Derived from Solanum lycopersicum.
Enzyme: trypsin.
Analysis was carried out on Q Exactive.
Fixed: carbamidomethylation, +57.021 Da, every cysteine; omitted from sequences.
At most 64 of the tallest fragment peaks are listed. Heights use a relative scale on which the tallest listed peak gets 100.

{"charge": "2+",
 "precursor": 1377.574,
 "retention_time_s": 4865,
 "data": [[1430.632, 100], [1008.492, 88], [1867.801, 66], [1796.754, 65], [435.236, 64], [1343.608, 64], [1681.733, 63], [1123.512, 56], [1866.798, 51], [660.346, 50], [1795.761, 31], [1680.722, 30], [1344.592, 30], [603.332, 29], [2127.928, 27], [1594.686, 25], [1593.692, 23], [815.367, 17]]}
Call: GFGDSYGGFADSYSGYDSGGFGPAPYR - 0.90
Chemical formula: C125H160N30O42
Monoisotopic mass: 2753.1306 Da
Share of listed intensity explained: 87%
Protein match: RRM domain-containing protein (LOC101265253, A0A3Q7HCW0)
Ion assignments:
- y14, 1430.632
- y10, 1008.492
- y18 M+1, 1867.801
- y17 M+1, 1796.754
- y3, 435.236
- y13, 1343.608
- y11, 1123.512
- y18, 1866.798
- y6, 660.346
- y17, 1795.761
- y16, 1680.722
- y5, 603.332
- y21, 2127.928
- y15 M+1, 1594.686
- y15, 1593.692